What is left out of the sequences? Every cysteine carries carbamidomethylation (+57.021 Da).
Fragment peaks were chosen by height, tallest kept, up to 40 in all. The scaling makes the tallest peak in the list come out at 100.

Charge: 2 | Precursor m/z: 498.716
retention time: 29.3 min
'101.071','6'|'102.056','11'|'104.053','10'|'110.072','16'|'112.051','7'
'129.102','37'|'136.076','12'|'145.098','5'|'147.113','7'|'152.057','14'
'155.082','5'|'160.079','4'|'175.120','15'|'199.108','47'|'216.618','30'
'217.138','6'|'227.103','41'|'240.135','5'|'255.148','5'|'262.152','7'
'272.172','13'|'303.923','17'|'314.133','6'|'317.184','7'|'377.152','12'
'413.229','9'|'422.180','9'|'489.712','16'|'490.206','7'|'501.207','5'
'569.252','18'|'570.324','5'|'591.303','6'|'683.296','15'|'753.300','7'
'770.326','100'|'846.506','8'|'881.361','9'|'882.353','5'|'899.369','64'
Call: PESNFCSR [very high, 99%]
Modifications: only the fixed ones; Chemical formula: C40H61N13O15S; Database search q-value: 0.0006; Protein match: Alcohol dehydrogenase 1 (Adh1, P00329); Observed mass: 995.417 Da
Peak annotations:
y1: 175.120
y2: 262.152
y3: 422.180
y4: 569.252
y5: 683.296
y6: 770.326
y7: 899.369
b2: 227.103
b3: 314.133
y6-NH3: 753.300
y6-NH3++: 377.152
y7-H2O: 881.361
a2: 199.108
prec-H2O++: 489.712
prec-NH3++: 490.206
imm E: 102.056

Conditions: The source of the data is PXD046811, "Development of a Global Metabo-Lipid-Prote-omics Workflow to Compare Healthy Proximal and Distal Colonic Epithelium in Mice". The analysed material came from Mus musculus. The sample: genotype: wild type; health: healthy. The peptides come from proteins digested with trypsin. Acquisition: HCD on Q Exactive HF-X.